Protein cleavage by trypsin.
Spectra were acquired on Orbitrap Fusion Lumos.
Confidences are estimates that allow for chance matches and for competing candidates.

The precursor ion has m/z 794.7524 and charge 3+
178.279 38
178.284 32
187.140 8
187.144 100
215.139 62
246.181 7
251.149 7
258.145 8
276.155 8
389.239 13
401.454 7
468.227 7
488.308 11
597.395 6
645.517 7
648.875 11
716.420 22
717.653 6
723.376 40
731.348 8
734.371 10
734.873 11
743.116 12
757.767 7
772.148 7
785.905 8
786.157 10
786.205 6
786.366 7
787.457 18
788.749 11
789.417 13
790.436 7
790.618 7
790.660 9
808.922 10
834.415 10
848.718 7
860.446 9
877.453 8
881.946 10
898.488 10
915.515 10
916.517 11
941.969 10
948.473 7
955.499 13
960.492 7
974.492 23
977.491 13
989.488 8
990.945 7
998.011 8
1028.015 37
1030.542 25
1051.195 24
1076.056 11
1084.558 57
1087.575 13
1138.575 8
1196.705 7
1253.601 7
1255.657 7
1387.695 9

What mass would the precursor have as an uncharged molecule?
Evaluating 3 × (m/z − 1.00728) gives 2381.235 Da.

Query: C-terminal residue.
Lysine [K].

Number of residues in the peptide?
Residue count: 21.

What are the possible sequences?
TIITAEHTKDELDQALDVIEK 99%

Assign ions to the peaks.
y2 +EK 276.155, y3 +I 389.239, y4 +V 488.308, y6 +LD 716.420, y7 +A 787.457, y8 +Q 915.515, y9 +D 1030.542, y12 +DEL 1387.695, y14^2 +TK 808.922, y15^2 +H 877.453, y16^2 +E 941.969, y17^2 +A 977.491, y18^2 +T 1028.015, y19^2 +I 1084.558, y19^3 723.376, b2 +TI 215.139, b13^2 734.371, y2-H2O 258.145, y8-NH3 898.488, b16-NH3^2 881.946, a2 187.144, p-H2O^3 788.749, b13^2 iso1 734.873, y8 iso1 916.517